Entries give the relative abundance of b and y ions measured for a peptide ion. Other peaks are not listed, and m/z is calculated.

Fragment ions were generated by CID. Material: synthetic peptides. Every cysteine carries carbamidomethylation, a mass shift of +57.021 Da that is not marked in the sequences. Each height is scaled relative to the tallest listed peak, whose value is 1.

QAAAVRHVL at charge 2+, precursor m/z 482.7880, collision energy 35
- 200.103 : 0.06 = b2
- 231.170 : 0.06 = y2
- 271.140 : 0.05 = b3
- 299.177 : 0.01 = b6(2+)
- 312.203 : 0.01 = y5(2+)
- 342.177 : 0.05 = b4
- 347.722 : 0.02 = y6(2+)
- 367.706 : 0.04 = b7(2+)
- 368.229 : 0.08 = y3
- 383.240 : 0.06 = y7(2+)
- 417.241 : 1.00 = b8(2+)
- 418.759 : 0.14 = y8(2+)
- 441.246 : 0.08 = b5
- 524.330 : 0.12 = y4
- 597.347 : 0.03 = b6
- 623.399 : 0.12 = y5
- 694.436 : 0.12 = y6
- 734.406 : 0.09 = b7
- 765.473 : 0.24 = y7
- 833.474 : 0.01 = b8
- 836.510 : 0.02 = y8

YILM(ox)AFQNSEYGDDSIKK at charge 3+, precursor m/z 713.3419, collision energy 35
- 275.208 : 0.01 = y2
- 277.155 : 0.07 = b2
- 295.679 : 0.01 = y5(2+)
- 353.193 : 0.01 = y6(2+)
- 381.703 : 0.01 = y7(2+)
- 388.292 : 0.01 = y3
- 390.239 : 0.02 = b3
- 463.235 : 0.01 = y8(2+)
- 475.324 : 0.01 = y4
- 527.756 : 0.01 = y9(2+)
- 537.274 : 0.02 = b4
- 571.272 : 0.01 = y10(2+)
- 590.351 : 0.02 = y5
- 608.311 : 0.03 = b5
- 628.294 : 0.02 = y11(2+)
- 692.323 : 0.11 = y12(2+)
- 705.378 : 0.01 = y6
- 755.380 : 0.01 = b6
- 762.399 : 0.02 = y7
- 765.857 : 0.12 = y13(2+)
- 801.376 : 0.25 = y14(2+)
- 874.893 : 0.29 = y15(2+)
- 883.438 : 0.02 = b7
- 925.463 : 0.02 = y8
- 931.435 : 1.00 = y16(2+)
- 987.977 : 0.04 = y17(2+)
- 996.456 : 0.01 = b17(2+)
- 997.481 : 0.01 = b8
- 1054.505 : 0.01 = y9
- 1084.513 : 0.01 = b9
- 1141.537 : 0.01 = y10
- 1213.556 : 0.01 = b10
- 1255.580 : 0.01 = y11
- 1376.619 : 0.01 = b11
- 1383.639 : 0.01 = y12
- 1530.707 : 0.01 = y13
- 1548.667 : 0.01 = b13
- 1601.744 : 0.01 = y14

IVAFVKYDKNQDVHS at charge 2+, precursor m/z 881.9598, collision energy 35
- 284.197 : 0.03 = b3
- 342.177 : 0.06 = y3
- 411.250 : 0.01 = b7(2+)
- 414.204 : 0.01 = y7(2+)
- 431.265 : 0.09 = b4
- 457.204 : 0.03 = y4
- 530.334 : 0.08 = b5
- 553.249 : 0.01 = y9(2+)
- 585.263 : 0.03 = y5
- 617.297 : 0.03 = y10(2+)
- 658.429 : 0.03 = b6
- 666.831 : 0.04 = y11(2+)
- 699.306 : 0.09 = y6
- 711.375 : 0.01 = b12(2+)
- 740.365 : 0.08 = y12(2+)
- 775.884 : 0.24 = y13(2+)
- 821.492 : 0.14 = b7
- 825.418 : 0.04 = y14(2+)
- 827.401 : 0.18 = y7
- 829.438 : 1.00 = b14(2+)
- 936.519 : 0.19 = b8
- 942.428 : 0.11 = y8
- 1064.614 : 0.06 = b9
- 1105.491 : 0.28 = y9
- 1178.657 : 0.01 = b10
- 1233.586 : 0.23 = y10
- 1306.715 : 0.05 = b11
- 1332.654 : 0.08 = y11
- 1421.742 : 0.23 = b12
- 1479.723 : 0.01 = y12
- 1520.811 : 0.29 = b13
- 1550.760 : 0.02 = y13

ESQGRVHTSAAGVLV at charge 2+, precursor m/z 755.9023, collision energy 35
- 231.170 : 0.01 = y2
- 330.239 : 0.01 = y3
- 345.140 : 0.01 = b3
- 387.260 : 0.01 = y4
- 402.162 : 0.01 = b4
- 448.223 : 0.01 = b8(2+)
- 458.297 : 0.01 = y5
- 491.739 : 0.01 = b9(2+)
- 527.257 : 0.04 = b10(2+)
- 529.334 : 0.01 = y6
- 555.325 : 0.01 = y11(2+)
- 558.263 : 0.01 = b5
- 562.776 : 0.09 = b11(2+)
- 583.836 : 0.01 = y12(2+)
- 591.286 : 0.50 = b12(2+)
- 616.366 : 0.01 = y7
- 640.821 : 1.00 = b13(2+)
- 647.865 : 0.02 = y13(2+)
- 657.331 : 0.05 = b6
- 691.381 : 0.03 = y14(2+)
- 697.363 : 0.79 = b14(2+)
- 717.414 : 0.02 = y8
- 794.390 : 0.06 = b7
- 854.473 : 0.03 = y9
- 895.438 : 0.03 = b8
- 953.541 : 0.01 = y10
- 982.470 : 0.01 = b9
- 1053.507 : 0.05 = b10
- 1124.544 : 0.05 = b11
- 1166.664 : 0.01 = y12
- 1181.566 : 0.02 = b12
- 1280.634 : 0.01 = b13
- 1381.755 : 0.01 = y14